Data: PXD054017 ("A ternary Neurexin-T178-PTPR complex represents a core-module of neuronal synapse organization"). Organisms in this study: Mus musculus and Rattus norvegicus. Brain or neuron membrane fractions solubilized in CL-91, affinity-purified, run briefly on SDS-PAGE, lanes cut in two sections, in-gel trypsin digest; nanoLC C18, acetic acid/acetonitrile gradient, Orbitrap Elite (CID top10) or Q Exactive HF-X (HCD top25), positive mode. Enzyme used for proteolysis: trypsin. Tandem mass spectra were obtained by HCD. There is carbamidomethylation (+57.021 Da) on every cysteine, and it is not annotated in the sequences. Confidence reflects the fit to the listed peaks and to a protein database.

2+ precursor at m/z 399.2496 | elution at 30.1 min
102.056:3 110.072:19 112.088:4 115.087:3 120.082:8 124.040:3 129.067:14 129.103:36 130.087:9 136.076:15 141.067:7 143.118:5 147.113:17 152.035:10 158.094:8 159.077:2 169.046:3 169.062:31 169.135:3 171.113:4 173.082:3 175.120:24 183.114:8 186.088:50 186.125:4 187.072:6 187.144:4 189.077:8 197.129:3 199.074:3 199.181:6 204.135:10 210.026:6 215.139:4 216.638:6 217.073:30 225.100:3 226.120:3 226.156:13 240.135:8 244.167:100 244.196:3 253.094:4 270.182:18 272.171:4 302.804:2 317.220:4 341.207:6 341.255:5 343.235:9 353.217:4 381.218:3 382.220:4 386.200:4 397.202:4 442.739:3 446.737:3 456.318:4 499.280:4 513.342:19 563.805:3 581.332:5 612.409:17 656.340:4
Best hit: GQVGLVPK
Match probability: 0.99
Other possibilities: none close
Modifications: none; Formula: C36H64N10O10; Calculated monoisotopic mass: 796.4807 Da; Precursor mass error: +5.0 ppm; Bond coverage: 6 of 7; Precursor neutral mass: 796.485 Da; Order not fixed by the main ion series: G1-Q2
Annotated peaks:
ion	m/z
y1-H2O	129.103
y1-NH3	130.087
internal-GL-CO	143.118
y1	147.113
a2	158.094
b2-NH3	169.062
internal-VP-CO	169.135
internal-GL	171.113
b2	186.088
internal-VP	197.129
y2-H2O	226.156
y2	244.167
internal-VGL	270.182
y3	343.235
y4	456.318
y5	513.342
y6	612.409